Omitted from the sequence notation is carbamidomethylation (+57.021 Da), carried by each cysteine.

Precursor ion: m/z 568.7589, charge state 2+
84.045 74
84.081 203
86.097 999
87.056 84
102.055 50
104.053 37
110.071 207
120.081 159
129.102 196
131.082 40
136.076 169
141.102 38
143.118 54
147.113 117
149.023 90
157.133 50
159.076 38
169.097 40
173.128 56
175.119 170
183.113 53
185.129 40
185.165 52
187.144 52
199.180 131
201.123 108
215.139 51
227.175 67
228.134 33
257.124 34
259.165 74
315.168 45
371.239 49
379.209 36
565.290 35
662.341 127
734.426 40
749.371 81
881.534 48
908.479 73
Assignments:
mz,ion
175.119,y1
120.081,F immonium
662.341,y5
87.056,N immonium
749.371,y6
131.082,a2
159.076,b2
379.209,y3
565.290,y4
Best match: ASNDSPWGFR, probability 99%
Modified residues: none
Explained intensity: 19%
Bond coverage: 6 of 9
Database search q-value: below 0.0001
Neutral mass: 1135.503 Da
Residues whose order the peaks leave open: A1-S2, N3-D4, G8-F9

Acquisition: The sample was sourced from Schistosoma mansoni. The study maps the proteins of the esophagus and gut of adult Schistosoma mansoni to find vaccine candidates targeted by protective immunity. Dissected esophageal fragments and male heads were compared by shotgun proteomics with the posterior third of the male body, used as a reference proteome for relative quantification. The sample: material: male head; time: adult, 45 days after mouse infection; sex: male. Proteins were digested with trypsin.